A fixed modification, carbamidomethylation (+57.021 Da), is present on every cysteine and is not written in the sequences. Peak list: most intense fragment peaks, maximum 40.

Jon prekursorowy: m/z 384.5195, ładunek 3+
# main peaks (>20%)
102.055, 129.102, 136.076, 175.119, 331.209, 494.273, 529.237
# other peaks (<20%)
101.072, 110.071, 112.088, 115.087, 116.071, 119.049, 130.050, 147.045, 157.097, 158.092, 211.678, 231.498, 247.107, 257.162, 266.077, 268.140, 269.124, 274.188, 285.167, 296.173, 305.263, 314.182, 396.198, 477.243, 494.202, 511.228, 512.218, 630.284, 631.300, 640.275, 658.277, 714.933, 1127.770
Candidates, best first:
1) ERQDEYGVR [99%]
Mass error: -0.0 ppm; Matched intensity: 85%; Bond coverage: 5 of 8; From protein: Acetyl-CoA C-acyltransferase (H16_A1528, Q0KBG1); Protein's organism: Cupriavidus necator; Order not shown by the fragments: E1-D4
Explained peaks:
Imm-Q	101.07
a1+	102.06
Imm-R-NH3	112.09
int GV-CO	129.10
Imm-Y	136.08
int GV	157.10
y1-NH3+	158.09
y1+	175.12
y2-NH3+	257.16
b2-H2O+	268.14
b2-NH3+	269.12
y2+	274.19
int RQ	285.17
y3-NH3+	314.18
y3+	331.21
b3-H2O+	396.20
y4-NH3+	477.24
y4+	494.27
b4-H2O+	511.23
b4+	529.24
a5+	630.28
b5-H2O+	640.28
b5+	658.28

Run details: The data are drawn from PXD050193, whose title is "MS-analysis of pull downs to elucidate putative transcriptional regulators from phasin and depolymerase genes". The sample is from Cupriavidus necator H16. Conditions of this sample: strain: Re2058/pCB113 (derived from H16); material: promoter pull-down eluate from crude protein extract; medium: mineral salts medium with canola oil and urea; treatment: promoter DNA pull-down. Protease: trypsin. The mass spectrometer used for acquisition was Q Exactive HF. Where isotope peaks gave a fragment's charge, it was converted to its singly charged m/z.